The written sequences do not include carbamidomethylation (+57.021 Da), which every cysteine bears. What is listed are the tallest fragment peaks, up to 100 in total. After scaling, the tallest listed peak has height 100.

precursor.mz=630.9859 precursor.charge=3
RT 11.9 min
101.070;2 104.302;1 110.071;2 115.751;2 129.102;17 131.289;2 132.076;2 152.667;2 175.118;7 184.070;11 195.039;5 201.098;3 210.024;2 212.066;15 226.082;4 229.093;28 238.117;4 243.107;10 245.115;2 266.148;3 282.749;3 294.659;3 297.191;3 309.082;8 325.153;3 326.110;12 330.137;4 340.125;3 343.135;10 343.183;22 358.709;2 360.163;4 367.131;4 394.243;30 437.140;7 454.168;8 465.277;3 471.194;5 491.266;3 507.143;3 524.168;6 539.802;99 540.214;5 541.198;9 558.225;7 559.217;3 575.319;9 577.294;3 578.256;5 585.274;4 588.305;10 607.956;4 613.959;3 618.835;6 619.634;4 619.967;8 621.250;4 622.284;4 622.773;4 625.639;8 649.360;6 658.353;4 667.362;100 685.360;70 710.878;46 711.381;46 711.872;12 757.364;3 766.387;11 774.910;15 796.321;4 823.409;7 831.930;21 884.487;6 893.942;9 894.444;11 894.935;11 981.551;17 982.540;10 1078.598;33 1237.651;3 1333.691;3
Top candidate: NNNQSPSAPPAKPPSTQR
Match confidence: 99%
Modifications: none
Formula: C78H127N27O28
Theoretical neutral mass: 1889.9344 Da
Cleavages seen: 12 of 17
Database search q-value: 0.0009
From protein: A-kinase anchor protein 4 (AKAP4, Q5JQC9)
Location: 186-203
Species: Homo sapiens
Cleavage: one end was not made by the enzyme
Labelled peaks: y1 at 175.12, y5 at 588.31, y5++ at 294.66, y6 at 685.36, y6++ at 343.18, y8 at 884.49, y9 at 981.55, y10 at 1078.60, y10++ at 539.80, y11++ at 575.32, y12++ at 618.84, y13++ at 667.36, y14++ at 710.88, y15++ at 774.91, y16++ at 831.93, b2 at 229.09, b3 at 343.14, b4 at 471.19, b5 at 558.23, y13-H2O++ at 658.35, y15-NH3++ at 766.39, y16-NH3++ at 823.41, b2-NH3 at 212.07, b3-NH3 at 326.11, b4-NH3 at 454.17, b5-H2O at 540.21, b5-NH3 at 541.20, b8-NH3 at 796.32, a2 at 201.10, int(NQ) at 243.11, int(APP) at 266.15, int(PAK) at 297.19, int(NQS) at 330.14, int(PPAK) at 394.24, Imm-Q at 101.07, y14++ isotope at 711.38

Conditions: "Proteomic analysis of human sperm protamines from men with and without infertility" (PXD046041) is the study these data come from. Origin (species): Homo sapiens. The sample: material: sperm; extract: acid-extracted protamines, gel bands of protamine 1 and 2. The protease used was trypsin. Acquired on Orbitrap Fusion Lumos.